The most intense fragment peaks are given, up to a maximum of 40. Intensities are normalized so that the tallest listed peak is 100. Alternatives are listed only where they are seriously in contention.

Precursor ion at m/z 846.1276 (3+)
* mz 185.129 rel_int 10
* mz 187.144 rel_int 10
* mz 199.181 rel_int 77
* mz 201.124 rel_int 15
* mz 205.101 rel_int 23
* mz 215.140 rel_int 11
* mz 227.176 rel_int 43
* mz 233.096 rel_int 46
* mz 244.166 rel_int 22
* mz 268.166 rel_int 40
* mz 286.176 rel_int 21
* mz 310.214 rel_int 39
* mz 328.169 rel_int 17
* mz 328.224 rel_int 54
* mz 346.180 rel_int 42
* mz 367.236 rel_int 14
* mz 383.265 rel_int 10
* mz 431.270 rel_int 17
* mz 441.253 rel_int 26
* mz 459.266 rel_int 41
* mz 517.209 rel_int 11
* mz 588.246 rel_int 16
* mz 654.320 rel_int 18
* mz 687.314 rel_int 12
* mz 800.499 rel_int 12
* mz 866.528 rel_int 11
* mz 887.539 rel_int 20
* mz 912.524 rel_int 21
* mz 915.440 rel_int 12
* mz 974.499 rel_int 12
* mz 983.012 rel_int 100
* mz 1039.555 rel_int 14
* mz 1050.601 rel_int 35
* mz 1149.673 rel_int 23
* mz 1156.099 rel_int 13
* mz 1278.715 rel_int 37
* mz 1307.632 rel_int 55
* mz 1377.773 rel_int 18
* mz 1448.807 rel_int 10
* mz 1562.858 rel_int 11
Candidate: IITMLPSSMNAVEVYSGANGILKK (prob. 99%)
Chemical formula: C112H190N28O34S2; Calculated monoisotopic mass: 2535.3441 Da; Mass error: +6.7 ppm; Matched intensity: 74%; Bonds covered: 12 of 23; Source protein: 3-hydroxyisobutyrate dehydrogenase, mitochondrial (Hibadh, Q99L13); Location: 98-121; Residues the ladder does not order: P6-M9, G17-K24
Identified fragments:
* mz 185.129 rel_int 10 annotation unassigned
* mz 187.144 rel_int 10 annotation internal IT-CO
* mz 199.181 rel_int 77 annotation a2
* mz 201.124 rel_int 15 annotation unassigned
* mz 205.101 rel_int 23 annotation internal TM-CO
* mz 215.140 rel_int 11 annotation internal IT
* mz 227.176 rel_int 43 annotation b2
* mz 233.096 rel_int 46 annotation internal TM
* mz 244.166 rel_int 22 annotation unassigned
* mz 268.166 rel_int 40 annotation unassigned
* mz 286.176 rel_int 21 annotation unassigned
* mz 310.214 rel_int 39 annotation b3-H2O
* mz 328.169 rel_int 17 annotation internal ITM-H2O
* mz 328.224 rel_int 54 annotation b3
* mz 346.180 rel_int 42 annotation internal ITM
* mz 367.236 rel_int 14 annotation unassigned
* mz 383.265 rel_int 10 annotation unassigned
* mz 431.270 rel_int 17 annotation a4
* mz 441.253 rel_int 26 annotation b4-H2O
* mz 459.266 rel_int 41 annotation b4
* mz 517.209 rel_int 11 annotation internal PSSMN
* mz 588.246 rel_int 16 annotation internal PSSMNA
* mz 654.320 rel_int 18 annotation unassigned
* mz 687.314 rel_int 12 annotation unassigned
* mz 800.499 rel_int 12 annotation y8
* mz 866.528 rel_int 11 annotation unassigned
* mz 887.539 rel_int 20 annotation y9
* mz 912.524 rel_int 21 annotation unassigned
* mz 915.440 rel_int 12 annotation unassigned
* mz 974.499 rel_int 12 annotation b9
* mz 983.012 rel_int 100 annotation y19++
* mz 1039.555 rel_int 14 annotation y20++
* mz 1050.601 rel_int 35 annotation y10
* mz 1149.673 rel_int 23 annotation y11
* mz 1156.099 rel_int 13 annotation unassigned
* mz 1278.715 rel_int 37 annotation y12
* mz 1307.632 rel_int 55 annotation unassigned
* mz 1377.773 rel_int 18 annotation y13
* mz 1448.807 rel_int 10 annotation y14
* mz 1562.858 rel_int 11 annotation y15

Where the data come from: This one is from Mus musculus. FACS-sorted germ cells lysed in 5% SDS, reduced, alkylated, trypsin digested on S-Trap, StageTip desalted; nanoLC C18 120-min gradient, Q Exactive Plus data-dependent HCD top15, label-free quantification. Proteins were proteolysed with trypsin. MS/MS on Q Exactive Plus, fragmentation by HCD.